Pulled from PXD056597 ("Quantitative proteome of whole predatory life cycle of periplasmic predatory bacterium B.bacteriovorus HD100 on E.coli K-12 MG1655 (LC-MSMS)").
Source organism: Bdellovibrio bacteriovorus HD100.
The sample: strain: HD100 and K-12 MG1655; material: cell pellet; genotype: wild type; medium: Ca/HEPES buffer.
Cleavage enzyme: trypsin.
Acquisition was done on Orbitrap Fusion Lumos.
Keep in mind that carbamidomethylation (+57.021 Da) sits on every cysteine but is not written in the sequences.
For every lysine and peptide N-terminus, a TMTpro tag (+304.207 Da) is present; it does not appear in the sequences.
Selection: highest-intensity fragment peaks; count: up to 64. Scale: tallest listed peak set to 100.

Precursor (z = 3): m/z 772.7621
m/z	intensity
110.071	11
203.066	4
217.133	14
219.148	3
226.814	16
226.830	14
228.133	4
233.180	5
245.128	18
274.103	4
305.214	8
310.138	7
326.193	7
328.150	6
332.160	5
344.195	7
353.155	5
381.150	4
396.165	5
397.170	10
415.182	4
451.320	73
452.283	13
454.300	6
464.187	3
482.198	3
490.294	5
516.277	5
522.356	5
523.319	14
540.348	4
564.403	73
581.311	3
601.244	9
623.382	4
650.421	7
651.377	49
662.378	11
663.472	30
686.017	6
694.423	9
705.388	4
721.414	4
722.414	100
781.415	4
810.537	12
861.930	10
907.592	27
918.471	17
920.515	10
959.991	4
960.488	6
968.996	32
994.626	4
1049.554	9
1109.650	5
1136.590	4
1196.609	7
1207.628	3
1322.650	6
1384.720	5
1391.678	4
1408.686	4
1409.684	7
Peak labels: {"203.066": "int DS", "217.133": "int PF-CO", "245.128": "int PF", "274.103": "int SAD", "305.214": "whole tag", "310.138": "int PTE-H2O", "328.150": "int PTE", "332.160": "int SPF", "344.195": "int PFV", "415.182": "int PTES", "451.320": "y(1)+", "452.283": "b(1)+", "454.300": "y(5)++", "523.319": "b(2)+", "564.403": "y(2)+", "601.244": "int PTESAD", "623.382": "a(3)+", "651.377": "b(3)+", "663.472": "y(3)+", "694.423": "a(4)+", "705.388": "b(4)-NH3+", "722.414": "b(4)+", "810.537": "y(4)+", "907.592": "y(5)+", "920.515": "b(6)+", "994.626": "y(6)+", "1049.554": "b(7)+", "1109.650": "y(7)+", "1136.590": "b(8)+", "1207.628": "b(9)+", "1322.650": "b(10)+", "1391.678": "b(11)-H2O+", "1409.684": "b(11)+"}
Leading candidate: FAQAPTESADSPFVLK (99%)
Modifications: only the fixed ones; Elemental formula: C94[13C]14H168N20[15N]4O31; Theoretical neutral mass: 2315.2658 Da; Explained intensity: 71%; Bonds covered: 14 of 15; Organism: Bdellovibrio bacteriovorus; Precursor neutral mass: 2315.264 Da; Residues the ladder does not order: P5-T6